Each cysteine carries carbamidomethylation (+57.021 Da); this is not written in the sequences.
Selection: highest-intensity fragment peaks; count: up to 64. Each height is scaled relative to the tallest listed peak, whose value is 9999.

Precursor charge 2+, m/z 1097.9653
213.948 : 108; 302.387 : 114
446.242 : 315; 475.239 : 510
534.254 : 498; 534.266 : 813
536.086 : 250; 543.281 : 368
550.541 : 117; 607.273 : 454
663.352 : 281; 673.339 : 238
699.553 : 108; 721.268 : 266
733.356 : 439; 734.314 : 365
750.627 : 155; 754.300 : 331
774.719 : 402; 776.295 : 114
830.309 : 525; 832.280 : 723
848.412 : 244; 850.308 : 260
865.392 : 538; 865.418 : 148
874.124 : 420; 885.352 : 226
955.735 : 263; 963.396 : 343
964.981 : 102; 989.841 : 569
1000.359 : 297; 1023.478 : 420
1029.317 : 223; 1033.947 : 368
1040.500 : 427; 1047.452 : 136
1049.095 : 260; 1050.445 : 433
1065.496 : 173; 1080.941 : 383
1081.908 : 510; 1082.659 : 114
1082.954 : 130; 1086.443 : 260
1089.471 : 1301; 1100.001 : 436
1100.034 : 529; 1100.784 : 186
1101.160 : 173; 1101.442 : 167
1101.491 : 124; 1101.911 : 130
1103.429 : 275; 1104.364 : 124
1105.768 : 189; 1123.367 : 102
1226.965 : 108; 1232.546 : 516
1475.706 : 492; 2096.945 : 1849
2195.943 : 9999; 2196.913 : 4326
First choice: EPVS(ph)PMELTGPEDGAASSGAGR
ID confidence: very likely
Mods: phosphorylation on S4; Molecular formula: C86H140N25O38PS; Precursor mass error: -4.1 ppm; Explained intensity: 13%; Bond coverage: 5 of 21; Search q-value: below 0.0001; Source protein: Lysine-specific demethylase 4B (KDM4B, O94953); Species: Homo sapiens; Measured neutral mass: 2193.916 Da
Assignments: y6+ 534.27 | b6+ 721.27 | y9+ 733.36 | b7+ 850.31 | b8-H3PO4+ 865.42 | b8+ 963.40 | b10-H3PO4+ 1023.48 | prec-NH3++ 1089.47 | y14+ 1232.55

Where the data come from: The sample analysed here came from Homo sapiens. Experimental condition: strain: HEK293T; material: cell lysate; extract: TiO2 phosphopeptide enrichment. Digestion enzyme: trypsin.